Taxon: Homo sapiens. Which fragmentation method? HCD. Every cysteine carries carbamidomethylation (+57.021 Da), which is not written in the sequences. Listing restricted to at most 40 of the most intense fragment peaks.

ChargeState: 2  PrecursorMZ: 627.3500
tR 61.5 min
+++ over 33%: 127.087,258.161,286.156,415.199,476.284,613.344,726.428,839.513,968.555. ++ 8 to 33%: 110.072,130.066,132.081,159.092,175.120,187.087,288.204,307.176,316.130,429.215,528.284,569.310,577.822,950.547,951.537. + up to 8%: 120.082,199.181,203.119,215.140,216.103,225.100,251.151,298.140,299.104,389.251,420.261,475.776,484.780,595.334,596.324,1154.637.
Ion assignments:
  110.072 Imm-H
  159.092 Imm-W
  175.120 y1
  215.140 TI internal
  225.100 HS internal
  251.151 LH internal
  258.161 a2
  286.156 b2
  288.204 y2
  307.176 y5^2+
  316.130 WE internal
  389.251 y3
  415.199 b3
  420.261 y7^2+
  429.215 WEI internal
  475.776 y8-H2O^2+
  476.284 y4
  484.780 y8^2+
  528.284 b4
  569.310 y9-NH3^2+
  577.822 y9^2+
  595.334 y5-H2O
  613.344 y5
  726.428 y6
  839.513 y7
  950.547 y8-H2O
  951.537 y8-NH3
  968.555 y8
  1154.637 y9
Leading candidate: VWEILHSTIR [0.90]
Mods: none
Precursor mass error: -5.9 ppm
Protein match: Nuclear cap-binding protein subunit 1 (NCBP1, Q09161)
Species: Homo sapiens
Precursor neutral mass: 1252.685 Da
Residues the ladder does not order: none